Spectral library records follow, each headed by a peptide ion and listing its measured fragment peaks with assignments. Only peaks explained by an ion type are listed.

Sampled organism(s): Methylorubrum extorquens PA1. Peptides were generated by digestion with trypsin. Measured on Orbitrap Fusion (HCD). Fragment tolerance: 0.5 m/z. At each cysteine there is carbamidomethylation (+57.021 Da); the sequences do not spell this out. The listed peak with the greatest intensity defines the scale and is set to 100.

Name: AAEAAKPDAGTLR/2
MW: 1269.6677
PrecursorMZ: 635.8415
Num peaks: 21
115.08 5 a2
143.14 12 b2
175.06 4 y1
271.97 16 b3 or b6 2+
325.12 5 b4-H2O
343.10 20 b4
386.33 5 a5
414.17 16 b5
429.28 8 y4-NH3 or y8 2+
500.50 14 y10 2+
517.27 29 y5
555.83 10 y11-H2O 2+
564.77 19 y11 2+
600.41 8 y12 2+
729.46 100 y7
730.50 22 y7 isotope
754.51 7 b8
857.52 19 y8
928.55 7 y9
999.67 8 y10
1000.62 5 y10 isotope
Est. probability: 99%

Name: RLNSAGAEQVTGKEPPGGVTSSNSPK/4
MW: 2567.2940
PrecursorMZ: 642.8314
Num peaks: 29
129.13 23 a1 or y1-H2O
335.83 12 b7 2+
360.71 13 y7 2+
400.19 27 b8 2+
513.66 10 b15 3+ or b10 2+
532.28 21 y5
542.34 23 b5
564.52 76 b11 2+ or y12 2+
599.37 50 b6
600.37 13 b6 isotope
619.30 37 y6
620.45 18 y6 isotope
638.67 14 precursor-H2O 4+
670.45 58 b7
671.37 26 b7 isotope
720.43 84 y7
721.55 100 y15 2+ or b14 2+
763.13 15 y16-H2O 2+
770.07 14 b15 2+
772.17 80 y16 2+
799.49 47 b8
821.83 36 y17 2+
875.77 58 b18 2+
925.06 29 b19 2+
927.49 31 b9
928.48 24 b9 isotope
1026.62 12 b10
1030.61 11 y11
1127.64 51 y12 or b11
Est. probability: 99%